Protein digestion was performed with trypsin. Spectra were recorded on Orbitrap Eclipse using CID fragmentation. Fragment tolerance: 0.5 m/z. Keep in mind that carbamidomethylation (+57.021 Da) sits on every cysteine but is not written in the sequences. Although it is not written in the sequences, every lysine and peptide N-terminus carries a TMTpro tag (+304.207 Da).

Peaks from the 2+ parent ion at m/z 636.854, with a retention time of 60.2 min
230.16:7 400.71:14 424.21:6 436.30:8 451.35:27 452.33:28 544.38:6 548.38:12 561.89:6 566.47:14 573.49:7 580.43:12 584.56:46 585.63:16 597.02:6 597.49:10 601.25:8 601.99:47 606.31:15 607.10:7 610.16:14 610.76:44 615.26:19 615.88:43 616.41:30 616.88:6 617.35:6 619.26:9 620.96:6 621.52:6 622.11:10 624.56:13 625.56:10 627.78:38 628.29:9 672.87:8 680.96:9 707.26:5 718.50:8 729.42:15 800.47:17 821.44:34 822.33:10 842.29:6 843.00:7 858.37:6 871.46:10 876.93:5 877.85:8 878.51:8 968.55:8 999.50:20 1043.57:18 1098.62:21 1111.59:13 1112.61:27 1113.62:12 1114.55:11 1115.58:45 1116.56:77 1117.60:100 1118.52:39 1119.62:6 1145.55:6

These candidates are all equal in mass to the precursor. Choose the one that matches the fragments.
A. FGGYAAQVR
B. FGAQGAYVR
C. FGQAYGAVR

FGGYAAQVR, candidate A. The number of matched b and y ions is 10 for A, 5 for B and 5 for C.

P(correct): 99%
Fragment annotation:
p-H2O++ 627.78
y8 821.44
b1 452.33
b8 1098.62
b7 999.50
b5 800.47
b4 729.42
b3 566.47
b3-H2O 548.38
b6 871.46
y8 13C 822.33
a1 424.21
y5 544.38